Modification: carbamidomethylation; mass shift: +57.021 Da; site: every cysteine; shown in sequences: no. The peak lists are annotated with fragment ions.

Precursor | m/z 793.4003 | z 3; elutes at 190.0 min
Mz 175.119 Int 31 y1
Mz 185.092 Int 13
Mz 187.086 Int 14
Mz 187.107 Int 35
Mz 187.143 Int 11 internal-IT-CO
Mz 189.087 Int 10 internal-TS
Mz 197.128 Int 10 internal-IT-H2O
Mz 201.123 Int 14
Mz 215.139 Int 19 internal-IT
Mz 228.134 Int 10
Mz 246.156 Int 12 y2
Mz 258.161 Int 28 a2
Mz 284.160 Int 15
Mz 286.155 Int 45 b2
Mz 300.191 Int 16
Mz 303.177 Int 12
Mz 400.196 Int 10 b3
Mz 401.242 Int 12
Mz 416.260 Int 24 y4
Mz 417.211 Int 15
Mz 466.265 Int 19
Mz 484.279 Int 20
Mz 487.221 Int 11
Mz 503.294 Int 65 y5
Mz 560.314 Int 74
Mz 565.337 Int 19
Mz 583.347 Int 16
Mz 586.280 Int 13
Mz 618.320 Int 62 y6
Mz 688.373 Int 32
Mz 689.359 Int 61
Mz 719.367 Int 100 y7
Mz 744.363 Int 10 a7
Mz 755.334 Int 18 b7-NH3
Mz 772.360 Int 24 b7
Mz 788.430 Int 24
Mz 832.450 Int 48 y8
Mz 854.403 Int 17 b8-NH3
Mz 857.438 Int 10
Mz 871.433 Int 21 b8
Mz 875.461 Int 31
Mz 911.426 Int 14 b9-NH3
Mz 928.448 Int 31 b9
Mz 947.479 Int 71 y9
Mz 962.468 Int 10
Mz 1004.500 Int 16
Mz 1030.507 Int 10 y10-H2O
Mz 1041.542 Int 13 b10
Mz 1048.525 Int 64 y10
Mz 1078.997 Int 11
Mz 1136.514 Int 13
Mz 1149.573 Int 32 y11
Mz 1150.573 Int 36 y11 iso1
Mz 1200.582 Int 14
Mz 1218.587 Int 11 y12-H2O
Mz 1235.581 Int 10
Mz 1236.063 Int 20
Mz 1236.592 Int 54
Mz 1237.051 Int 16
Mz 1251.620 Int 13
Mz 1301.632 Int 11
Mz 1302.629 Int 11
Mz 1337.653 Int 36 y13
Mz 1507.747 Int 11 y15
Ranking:
- VWNSDGLVGITSTTDLTDSGLAR, probability 99%
Formula: C101H164N28O38; Explained intensity: 57%; Cleavages seen: 16 of 22; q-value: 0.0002; Neutral mass: 2377.179 Da

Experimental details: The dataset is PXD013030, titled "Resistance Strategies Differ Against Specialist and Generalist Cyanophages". Experimental condition: organism: Synechococcus; treatment: uninfected. Digest: trypsin. The instrument was Q Exactive, and the fragmentation method was HCD.